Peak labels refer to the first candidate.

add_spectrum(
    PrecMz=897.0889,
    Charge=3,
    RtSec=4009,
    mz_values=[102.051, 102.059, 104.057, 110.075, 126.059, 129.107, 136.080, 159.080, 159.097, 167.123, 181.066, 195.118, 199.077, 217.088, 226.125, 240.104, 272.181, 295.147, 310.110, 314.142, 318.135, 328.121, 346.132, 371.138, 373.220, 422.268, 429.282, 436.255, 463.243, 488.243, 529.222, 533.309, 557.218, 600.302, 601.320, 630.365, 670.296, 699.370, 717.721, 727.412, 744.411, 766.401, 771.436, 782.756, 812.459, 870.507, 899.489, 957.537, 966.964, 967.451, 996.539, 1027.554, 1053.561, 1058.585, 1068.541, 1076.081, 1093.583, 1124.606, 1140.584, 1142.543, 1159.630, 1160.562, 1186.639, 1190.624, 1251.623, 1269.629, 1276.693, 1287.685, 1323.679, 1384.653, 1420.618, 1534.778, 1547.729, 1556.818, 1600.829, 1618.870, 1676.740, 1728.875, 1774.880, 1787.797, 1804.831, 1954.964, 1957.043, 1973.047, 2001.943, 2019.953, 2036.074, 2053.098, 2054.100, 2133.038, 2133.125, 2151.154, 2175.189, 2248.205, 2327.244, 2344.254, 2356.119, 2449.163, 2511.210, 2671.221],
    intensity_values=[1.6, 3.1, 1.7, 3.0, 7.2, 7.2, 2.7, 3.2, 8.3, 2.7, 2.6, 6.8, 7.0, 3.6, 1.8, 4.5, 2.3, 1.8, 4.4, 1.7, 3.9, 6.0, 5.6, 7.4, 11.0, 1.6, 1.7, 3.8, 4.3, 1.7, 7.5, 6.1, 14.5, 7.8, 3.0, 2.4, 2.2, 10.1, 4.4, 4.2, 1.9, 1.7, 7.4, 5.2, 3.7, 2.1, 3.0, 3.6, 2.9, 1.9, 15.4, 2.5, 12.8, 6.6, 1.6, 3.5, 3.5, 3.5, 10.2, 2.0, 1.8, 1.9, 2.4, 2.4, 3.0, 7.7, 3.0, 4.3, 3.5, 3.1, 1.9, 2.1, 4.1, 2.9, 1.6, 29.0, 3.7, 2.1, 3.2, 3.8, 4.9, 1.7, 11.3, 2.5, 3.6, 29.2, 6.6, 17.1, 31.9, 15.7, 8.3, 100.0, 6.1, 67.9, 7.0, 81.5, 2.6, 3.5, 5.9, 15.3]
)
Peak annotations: b3 at 371.138; y3 at 463.243; a4 at 529.222; b4 at 557.218; y4 at 600.302; b5 at 670.296; y5 at 699.370; y6 at 812.459; y7 at 899.489; y16(2+) at 966.964; y8 at 996.539; y9 at 1053.561; y10 at 1140.584; y11-H2O at 1251.623; y11 at 1269.629; y12 at 1384.653; b11 at 1420.618; y13 at 1547.729; y15-NH3 at 1787.797; y15 at 1804.831; y17-H2O at 2001.943; y17 at 2019.953; y18 at 2133.038; b21 at 2511.210
Sequences that fit:
- [Gln->pyro-Glu]-QQMWISKQEYDESGPSIVHRKC[Carbamidomethyl] (high)
Error: +0.9 ppm; Backbone bonds with an ion: 17 of 21; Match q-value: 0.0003; Neutral mass: 2688.245 Da; Order not fixed by the main ion series: Q1-M3, Q8-E9, R20-K21

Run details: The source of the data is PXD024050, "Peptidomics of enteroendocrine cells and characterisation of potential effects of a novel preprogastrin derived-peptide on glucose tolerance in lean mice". Sampled organism(s): Mus musculus. Enzyme field: none; sample not digested. The instrument in this experiment was Q Exactive.